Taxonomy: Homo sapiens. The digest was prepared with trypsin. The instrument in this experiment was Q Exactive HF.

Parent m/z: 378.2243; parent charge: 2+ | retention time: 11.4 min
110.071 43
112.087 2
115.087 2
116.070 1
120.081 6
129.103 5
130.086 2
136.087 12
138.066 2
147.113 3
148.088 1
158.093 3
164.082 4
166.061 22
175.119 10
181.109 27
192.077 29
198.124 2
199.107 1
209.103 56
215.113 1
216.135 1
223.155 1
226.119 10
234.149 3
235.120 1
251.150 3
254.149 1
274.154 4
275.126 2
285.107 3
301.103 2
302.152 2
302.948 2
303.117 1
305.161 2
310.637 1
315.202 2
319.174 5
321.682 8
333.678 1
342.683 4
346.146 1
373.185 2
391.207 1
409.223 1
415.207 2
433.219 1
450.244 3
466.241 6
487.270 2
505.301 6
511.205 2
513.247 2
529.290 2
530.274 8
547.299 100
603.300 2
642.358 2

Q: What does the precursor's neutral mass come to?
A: From (m/z − 1.00728) × 2 we get 754.434 Da.

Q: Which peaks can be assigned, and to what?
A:
  147.113 y1
  234.149 y2
  505.301 y5
  642.358 y6
  321.682 y6^2
  251.150 b2
  409.223 b4
  129.103 y1-H2O
  130.086 y1-NH3
  216.135 y2-H2O
  391.207 b4-H2O
  223.155 a2
  110.071 immonium H

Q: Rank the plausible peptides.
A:
- IHASISK, near certain, 98%

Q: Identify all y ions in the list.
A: y1, y2, y5 and y6.

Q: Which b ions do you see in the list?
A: b2 and b4.